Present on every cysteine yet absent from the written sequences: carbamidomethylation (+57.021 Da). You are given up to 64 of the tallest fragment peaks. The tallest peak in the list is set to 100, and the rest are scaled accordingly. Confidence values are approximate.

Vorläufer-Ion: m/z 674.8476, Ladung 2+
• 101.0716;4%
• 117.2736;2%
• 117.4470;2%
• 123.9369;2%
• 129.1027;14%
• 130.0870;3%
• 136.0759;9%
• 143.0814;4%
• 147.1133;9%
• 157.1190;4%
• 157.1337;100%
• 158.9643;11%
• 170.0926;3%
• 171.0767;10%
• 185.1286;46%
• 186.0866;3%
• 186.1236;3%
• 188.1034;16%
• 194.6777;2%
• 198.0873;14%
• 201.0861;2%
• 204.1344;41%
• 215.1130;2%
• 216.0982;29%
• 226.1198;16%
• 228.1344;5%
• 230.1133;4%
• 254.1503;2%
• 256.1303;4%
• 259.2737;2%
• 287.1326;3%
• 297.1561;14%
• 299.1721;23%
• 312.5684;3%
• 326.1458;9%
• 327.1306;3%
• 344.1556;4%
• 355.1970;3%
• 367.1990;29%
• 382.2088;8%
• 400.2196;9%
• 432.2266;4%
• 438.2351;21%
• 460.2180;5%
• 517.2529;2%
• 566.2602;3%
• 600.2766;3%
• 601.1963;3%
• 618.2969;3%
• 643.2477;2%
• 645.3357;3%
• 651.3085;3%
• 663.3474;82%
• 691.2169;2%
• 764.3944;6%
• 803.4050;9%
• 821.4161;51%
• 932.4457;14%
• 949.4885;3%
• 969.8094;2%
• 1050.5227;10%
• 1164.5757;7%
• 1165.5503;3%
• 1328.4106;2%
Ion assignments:
* 101.0716 = Q immonium
* 129.1027 = y1-H2O+
* 130.0870 = y1-NH3+
* 136.0759 = Y immonium
* 147.1133 = y1+
* 157.1337 = a2+
* 185.1286 = b2+
* 186.0866 = internal QG
* 186.1236 = y2-H2O+
* 188.1034 = internal NT-CO
* 198.0873 = internal NT-H2O
* 204.1344 = y2+
* 216.0982 = internal NT
* 226.1198 = internal PQ
* 228.1344 = internal IN
* 230.1133 = internal TQ
* 256.1303 = internal GTP
* 297.1561 = internal PQA
* 299.1721 = b3+
* 326.1458 = internal NTQ-H2O
* 344.1556 = internal NTQ
* 367.1990 = y3+
* 382.2088 = b4-H2O+
* 400.2196 = b4+
* 438.2351 = y4+
* 460.2180 = internal PQAY
* 517.2529 = y10-NH3++
* 663.3474 = y6+
* 764.3944 = y7+
* 803.4050 = y8-H2O+
* 821.4161 = y8+
* 932.4457 = y9-NH3+
* 1050.5227 = y10+
* 1164.5757 = y11+
First choice: AINTQGTPQAYGK
Est. probability: 99%
Modifications: none | Molecular formula: C58H93N17O20 | Calculated monoisotopic mass: 1347.6783 Da | Precursor error: +1.8 ppm | Share of listed intensity explained: 87% | Bond coverage: 10 of 12 | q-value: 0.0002 | Measured neutral mass: 1347.681 Da | Order not shown by the fragments: A1-I2, P8-Q9

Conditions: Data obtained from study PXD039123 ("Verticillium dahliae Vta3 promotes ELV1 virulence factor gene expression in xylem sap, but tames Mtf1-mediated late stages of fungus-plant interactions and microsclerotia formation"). In terms of species, the sample is from Verticillium dahliae JR2. The study examines how the transcription factor Vta3 of the tomato wilt fungus Verticillium dahliae controls virulence genes and the regulator Mtf1. For proteomics, GFP-Trap pull-downs from the wild type, a free-GFP strain and a Vta3-GFP strain tested whether Mtf1 co-purifies with Vta3. Mycelium grown 5 days in potato dextrose medium; protein extraction, GFP-Trap agarose pull-down, chloroform-methanol extraction, trypsin digest with RapiGest, StageTip cleanup; nanoLC-MS/MS on Q Exactive HF (HCD), MaxQuant/Perseus label-free analysis. Conditions of this sample: strain: JR2; material: mycelium; medium: potato dextrose medium; time: 5 days growth; extract: GFP-Trap pull-down eluate. The enzyme used for digestion was trypsin. Mass spectrometer: Q Exactive HF. These are deconvoluted peaks, so an ion of higher charge, the precursor included, can appear at its 1+ m/z.